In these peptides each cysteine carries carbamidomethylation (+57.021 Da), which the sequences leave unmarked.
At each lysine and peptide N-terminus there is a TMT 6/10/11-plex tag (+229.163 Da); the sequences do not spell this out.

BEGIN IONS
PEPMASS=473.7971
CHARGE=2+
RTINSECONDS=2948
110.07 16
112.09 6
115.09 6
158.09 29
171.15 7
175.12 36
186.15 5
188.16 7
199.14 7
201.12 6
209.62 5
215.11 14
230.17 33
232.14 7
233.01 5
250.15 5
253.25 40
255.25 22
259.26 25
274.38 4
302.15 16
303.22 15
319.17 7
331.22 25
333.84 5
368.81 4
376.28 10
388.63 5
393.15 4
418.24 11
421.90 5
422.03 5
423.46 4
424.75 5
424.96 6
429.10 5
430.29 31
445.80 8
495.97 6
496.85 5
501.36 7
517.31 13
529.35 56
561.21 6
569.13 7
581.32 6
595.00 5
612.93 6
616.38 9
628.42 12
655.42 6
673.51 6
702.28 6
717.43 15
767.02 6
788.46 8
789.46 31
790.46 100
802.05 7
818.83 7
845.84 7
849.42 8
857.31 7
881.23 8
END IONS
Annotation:
y1 +R 175.12
y2 +G 232.14
y3 +S 319.17
y4 +V 418.24
y5 +V 517.31
y6 +V 616.38
b1 +T 331.22
b2 +V 430.29
b3 +V 529.35
b4 +V 628.42
y1-17 158.09
y2-17 215.11
y3-17 302.15
y5-18(2+) 250.15
a1 303.22
a3 501.36
immonium R-17 112.09
whole tag 230.17
Assignment: TVVVSGR
Match confidence: almost certain, 99%
Not ruled out: -
Mods: only the fixed ones
Molecular formula: C38[13C]4H76N11[15N]O12
Theoretical neutral mass: 945.5810 Da
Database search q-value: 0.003

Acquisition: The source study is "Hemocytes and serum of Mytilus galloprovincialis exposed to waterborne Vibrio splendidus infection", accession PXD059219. Species sampled: Mytilus galloprovincialis. The digest was prepared with trypsin. Acquisition instrument: LTQ Orbitrap Elite.